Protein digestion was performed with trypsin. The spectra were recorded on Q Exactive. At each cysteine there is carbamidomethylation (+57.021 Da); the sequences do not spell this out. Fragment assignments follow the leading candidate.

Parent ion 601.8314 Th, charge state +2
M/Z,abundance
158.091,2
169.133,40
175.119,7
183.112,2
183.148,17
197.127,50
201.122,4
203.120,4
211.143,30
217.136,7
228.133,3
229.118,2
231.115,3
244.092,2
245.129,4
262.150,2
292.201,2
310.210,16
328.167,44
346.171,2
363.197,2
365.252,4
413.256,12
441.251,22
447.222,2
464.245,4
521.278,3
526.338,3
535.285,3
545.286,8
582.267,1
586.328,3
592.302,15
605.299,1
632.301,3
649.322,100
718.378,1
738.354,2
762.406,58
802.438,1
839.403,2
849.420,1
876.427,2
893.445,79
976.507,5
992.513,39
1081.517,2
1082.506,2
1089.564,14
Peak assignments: 175.119 y1 +R, 262.150 y2 +S, 363.197 y3 +T, 464.245 y4 +T, 535.285 y5 +A, 592.302 y6 +G, 649.322 y7 +G, 762.406 y8 +I, 893.445 y9 +M, 447.222 y9^2, 197.127 b2 +VP, 310.210 b3 +L, 441.251 b4 +M, 158.091 y1-NH3, 346.171 y3-NH3, 632.301 y7-NH3, 876.427 y9-NH3, 292.201 b3-H2O, 169.133 a2, 413.256 a4, 183.148 int PL-CO, 211.143 int PL, 217.136 int LM-CO, 228.133 int IGG, 245.129 int LM
ID: VPLMIGGATTSR
Confidence: 99%
Next best: none
Chemical formula: C51H91N15O16S | Explained intensity: 76% | Bonds covered: 10 of 11 | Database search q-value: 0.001 | Precursor neutral mass: 1201.648 Da